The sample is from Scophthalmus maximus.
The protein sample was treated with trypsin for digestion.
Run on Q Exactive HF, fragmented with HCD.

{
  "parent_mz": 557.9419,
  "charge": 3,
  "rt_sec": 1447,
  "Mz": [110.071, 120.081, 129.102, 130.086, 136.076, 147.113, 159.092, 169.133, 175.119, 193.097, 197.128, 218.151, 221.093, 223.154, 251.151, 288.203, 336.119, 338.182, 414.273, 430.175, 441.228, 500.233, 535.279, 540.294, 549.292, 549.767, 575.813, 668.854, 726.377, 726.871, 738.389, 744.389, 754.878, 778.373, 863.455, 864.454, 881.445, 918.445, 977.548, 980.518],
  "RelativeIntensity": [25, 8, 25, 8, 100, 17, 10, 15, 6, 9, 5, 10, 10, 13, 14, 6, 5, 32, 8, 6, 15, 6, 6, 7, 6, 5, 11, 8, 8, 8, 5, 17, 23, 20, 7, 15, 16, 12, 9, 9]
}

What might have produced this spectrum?
YGDWAVVHGGSEPVAK
Confidence: very strong, 99%
Next best: none

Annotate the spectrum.
- y1, 147.113
- y2, 218.151
- y4, 414.273
- y8, 744.389
- y9, 881.445
- y9(2+), 441.228
- y10, 980.518
- y11(2+), 540.294
- y12(2+), 575.813
- y13(2+), 668.854
- y14(2+), 726.377
- y15(2+), 754.878
- b2, 221.093
- b3, 336.119
- y1-18, 129.102
- y1-17, 130.086
- a2, 193.097
- internal PV-28, 169.133
- internal PV, 197.128
- internal GDWA, 430.175
- immonium H, 110.071
- immonium Y, 136.076
- immonium W, 159.092

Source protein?
Gap junction protein (F2P81_024465, A0A6A4RUB8), residues 67 to 82; the same sequence is also encoded elsewhere (other genes: 2).

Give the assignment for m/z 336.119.
The annotation at m/z 336.119 is b3, which stands for the first 3 residues (YGD), charge 1+.